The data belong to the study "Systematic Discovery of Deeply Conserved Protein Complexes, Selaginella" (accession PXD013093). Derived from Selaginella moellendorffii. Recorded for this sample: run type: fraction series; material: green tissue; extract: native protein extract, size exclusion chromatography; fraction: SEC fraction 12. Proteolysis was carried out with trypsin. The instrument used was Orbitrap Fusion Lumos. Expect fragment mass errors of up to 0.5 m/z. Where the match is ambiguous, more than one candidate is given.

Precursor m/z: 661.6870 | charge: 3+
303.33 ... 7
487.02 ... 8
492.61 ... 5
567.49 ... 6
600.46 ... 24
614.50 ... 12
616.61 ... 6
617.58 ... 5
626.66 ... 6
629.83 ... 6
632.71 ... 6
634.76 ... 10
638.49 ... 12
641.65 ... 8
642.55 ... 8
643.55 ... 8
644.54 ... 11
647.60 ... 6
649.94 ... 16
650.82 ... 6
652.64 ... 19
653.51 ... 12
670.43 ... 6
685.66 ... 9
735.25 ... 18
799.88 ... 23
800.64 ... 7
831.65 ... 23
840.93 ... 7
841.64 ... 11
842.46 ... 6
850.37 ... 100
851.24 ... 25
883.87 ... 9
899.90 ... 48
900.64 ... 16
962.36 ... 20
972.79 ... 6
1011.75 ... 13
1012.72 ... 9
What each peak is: {"303.33": "y2+ +KR", "972.79": "y8+", "487.02": "y8++", "735.25": "y12++", "799.88": "y13++ +E", "850.37": "y14++ +T", "899.90": "y15++ +V", "600.46": "y15+++", "638.49": "y16+++ +N", "1011.75": "b9+", "614.50": "y5+ or b6+", "685.66": "b12++ or y11++", "1012.72": "b9+ isotope"}
Top candidate: ANVTEVHFLPFNPVDKR, probability 99%
Formula: C91H139N25O25
Calculated monoisotopic mass: 1982.0374 Da
Mass error: +0.9 ppm
Share of listed intensity explained: 51%
Backbone bonds with an ion: 7 of 16
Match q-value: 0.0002
Measured neutral mass: 1982.039 Da